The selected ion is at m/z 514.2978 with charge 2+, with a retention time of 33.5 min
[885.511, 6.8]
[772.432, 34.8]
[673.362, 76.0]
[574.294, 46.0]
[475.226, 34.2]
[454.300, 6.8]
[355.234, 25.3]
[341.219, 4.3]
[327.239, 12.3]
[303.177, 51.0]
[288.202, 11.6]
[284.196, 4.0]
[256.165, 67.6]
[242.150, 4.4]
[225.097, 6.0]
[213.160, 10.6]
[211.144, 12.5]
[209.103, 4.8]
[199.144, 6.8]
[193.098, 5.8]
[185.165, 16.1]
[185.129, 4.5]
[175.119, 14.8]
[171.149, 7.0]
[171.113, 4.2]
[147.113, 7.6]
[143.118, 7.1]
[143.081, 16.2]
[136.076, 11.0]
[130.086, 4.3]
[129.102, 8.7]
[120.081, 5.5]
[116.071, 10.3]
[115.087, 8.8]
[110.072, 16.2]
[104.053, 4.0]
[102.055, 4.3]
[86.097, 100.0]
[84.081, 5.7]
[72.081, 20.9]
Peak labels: 86.10 [L/I immonium]; 673.36 [y6]; 256.17 [b3]; 303.18 [y2]; 574.29 [y5]; 772.43 [y7]; 475.23 [y4]; 355.23 [b4]; 72.08 [V immonium]; 143.08 [b2]; 185.17 [int. LV-CO]; 175.12 [y1]; 327.24 [a4]; 213.16 [int. LV]; 115.09 [a2]; 171.15 [int. VV-CO]; 454.30 [b5]; 199.14 [int. VV]; 885.51 [y8]; 185.13 [int. AL]; 284.20 [int. ALV]
Best hit: AALVVVGDQR, 0.99
Modified residues: none; Elemental formula: C44H78N14O14; Theoretical neutral mass: 1026.5822 Da; Precursor error: -1.1 ppm; Cleavages seen: 7 of 9; Source protein: Small ribosomal subunit protein uS5 (rpsE, A1B044); Location: 43-52; Organism: Paracoccus denitrificans; Neutral mass: 1026.581 Da; Peptide ends: one end was not made by the enzyme

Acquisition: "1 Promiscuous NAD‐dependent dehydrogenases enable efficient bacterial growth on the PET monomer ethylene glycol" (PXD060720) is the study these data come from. Derived from Paracoccus denitrificans SD1. Sample details: material: cells. Digested with trypsin. Measured on Orbitrap Exploris 480 (HCD).